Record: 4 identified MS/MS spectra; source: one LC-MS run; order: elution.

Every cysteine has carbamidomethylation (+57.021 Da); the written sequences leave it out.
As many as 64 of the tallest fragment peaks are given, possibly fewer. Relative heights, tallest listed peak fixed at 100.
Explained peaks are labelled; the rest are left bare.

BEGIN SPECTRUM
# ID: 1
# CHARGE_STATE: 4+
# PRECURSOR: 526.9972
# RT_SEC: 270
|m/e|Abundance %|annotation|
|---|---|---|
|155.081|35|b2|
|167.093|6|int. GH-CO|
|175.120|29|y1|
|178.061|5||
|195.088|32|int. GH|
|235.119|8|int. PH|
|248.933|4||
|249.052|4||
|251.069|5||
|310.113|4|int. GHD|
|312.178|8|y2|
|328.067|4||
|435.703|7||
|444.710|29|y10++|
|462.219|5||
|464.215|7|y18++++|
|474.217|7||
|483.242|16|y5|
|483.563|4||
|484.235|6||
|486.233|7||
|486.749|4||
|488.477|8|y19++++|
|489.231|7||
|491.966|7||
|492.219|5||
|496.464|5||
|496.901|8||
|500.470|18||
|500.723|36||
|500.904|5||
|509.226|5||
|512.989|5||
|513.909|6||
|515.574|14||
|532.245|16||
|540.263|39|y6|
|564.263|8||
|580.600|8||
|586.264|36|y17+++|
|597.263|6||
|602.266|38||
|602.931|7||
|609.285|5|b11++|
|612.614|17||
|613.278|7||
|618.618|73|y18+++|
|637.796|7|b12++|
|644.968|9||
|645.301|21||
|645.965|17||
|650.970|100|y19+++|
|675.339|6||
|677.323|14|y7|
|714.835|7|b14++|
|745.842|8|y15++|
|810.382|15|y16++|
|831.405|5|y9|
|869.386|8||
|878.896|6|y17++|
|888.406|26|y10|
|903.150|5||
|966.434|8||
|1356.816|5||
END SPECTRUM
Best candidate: GPPPHEHRGHDGPGHGGGGHR 99%

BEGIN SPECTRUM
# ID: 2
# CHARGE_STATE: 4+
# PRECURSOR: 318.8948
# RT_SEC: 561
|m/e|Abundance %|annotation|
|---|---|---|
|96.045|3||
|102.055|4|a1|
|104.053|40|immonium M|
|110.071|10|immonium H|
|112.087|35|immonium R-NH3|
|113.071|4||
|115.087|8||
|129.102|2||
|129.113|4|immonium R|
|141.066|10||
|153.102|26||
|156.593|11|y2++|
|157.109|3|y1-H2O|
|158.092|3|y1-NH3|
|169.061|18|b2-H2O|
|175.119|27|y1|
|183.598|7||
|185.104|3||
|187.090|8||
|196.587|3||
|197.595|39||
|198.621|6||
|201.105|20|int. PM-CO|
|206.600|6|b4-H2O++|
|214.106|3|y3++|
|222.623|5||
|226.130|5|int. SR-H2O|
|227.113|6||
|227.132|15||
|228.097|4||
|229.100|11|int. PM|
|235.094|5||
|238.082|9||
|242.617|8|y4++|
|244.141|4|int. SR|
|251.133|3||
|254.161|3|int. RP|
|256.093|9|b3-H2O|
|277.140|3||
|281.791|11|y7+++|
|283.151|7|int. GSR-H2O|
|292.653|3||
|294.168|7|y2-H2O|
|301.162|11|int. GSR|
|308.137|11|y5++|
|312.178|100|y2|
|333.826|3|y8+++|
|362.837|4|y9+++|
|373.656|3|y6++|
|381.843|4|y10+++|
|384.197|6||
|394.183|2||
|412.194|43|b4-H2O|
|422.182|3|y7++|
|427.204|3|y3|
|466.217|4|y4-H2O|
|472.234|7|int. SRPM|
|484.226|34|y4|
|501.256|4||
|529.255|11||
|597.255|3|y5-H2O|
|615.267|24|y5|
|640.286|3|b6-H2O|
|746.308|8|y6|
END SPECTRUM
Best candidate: EGSRPMMGDHR 99%

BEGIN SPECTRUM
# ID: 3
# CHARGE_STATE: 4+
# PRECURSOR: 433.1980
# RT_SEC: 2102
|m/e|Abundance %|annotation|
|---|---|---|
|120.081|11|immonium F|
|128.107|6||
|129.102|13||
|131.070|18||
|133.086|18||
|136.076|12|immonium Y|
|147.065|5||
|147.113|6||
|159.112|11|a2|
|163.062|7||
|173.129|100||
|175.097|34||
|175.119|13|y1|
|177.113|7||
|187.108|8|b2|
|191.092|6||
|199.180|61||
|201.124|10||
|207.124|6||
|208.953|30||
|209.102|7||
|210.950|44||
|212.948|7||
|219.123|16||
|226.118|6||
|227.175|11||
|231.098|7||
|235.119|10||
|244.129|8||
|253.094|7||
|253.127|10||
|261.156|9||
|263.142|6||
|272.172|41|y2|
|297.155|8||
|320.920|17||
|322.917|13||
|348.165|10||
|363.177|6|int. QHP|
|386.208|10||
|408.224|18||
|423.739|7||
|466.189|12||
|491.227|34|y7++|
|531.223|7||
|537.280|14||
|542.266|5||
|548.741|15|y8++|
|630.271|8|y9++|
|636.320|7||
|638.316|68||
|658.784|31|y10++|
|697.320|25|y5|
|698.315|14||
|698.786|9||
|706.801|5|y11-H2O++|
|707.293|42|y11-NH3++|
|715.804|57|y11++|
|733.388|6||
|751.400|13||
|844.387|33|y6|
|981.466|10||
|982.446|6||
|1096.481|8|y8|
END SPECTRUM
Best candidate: VSINGYDHFCQHPR 90%

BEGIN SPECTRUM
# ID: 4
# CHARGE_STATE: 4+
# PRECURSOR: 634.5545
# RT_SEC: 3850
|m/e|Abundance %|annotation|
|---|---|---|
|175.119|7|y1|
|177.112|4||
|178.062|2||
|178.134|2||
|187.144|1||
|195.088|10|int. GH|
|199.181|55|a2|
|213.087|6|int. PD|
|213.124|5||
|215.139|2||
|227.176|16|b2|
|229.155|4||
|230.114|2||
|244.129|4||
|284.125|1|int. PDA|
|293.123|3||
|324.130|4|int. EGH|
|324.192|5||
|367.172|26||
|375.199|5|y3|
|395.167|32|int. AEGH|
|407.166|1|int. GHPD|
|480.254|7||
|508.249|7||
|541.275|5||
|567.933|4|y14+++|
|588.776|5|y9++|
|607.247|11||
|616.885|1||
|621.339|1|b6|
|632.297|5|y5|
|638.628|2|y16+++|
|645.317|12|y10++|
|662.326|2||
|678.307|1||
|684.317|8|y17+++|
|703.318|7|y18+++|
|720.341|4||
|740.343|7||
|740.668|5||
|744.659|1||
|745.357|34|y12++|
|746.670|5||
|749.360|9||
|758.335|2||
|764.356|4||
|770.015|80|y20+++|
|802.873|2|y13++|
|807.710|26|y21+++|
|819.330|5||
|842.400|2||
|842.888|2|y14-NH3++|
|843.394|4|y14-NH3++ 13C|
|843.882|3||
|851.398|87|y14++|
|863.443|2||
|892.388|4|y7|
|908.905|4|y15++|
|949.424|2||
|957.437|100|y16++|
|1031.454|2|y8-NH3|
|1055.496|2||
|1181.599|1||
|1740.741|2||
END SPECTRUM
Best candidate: LLAEGHPDPDAELQRMEQEAER at M+1 90%

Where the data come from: Sample source (organism): Homo sapiens. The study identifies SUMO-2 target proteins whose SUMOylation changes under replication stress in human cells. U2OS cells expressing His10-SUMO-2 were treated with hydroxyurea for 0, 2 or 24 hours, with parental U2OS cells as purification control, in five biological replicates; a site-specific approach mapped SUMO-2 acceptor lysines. Proteins were proteolysed with trypsin. Fragment ions were generated by HCD.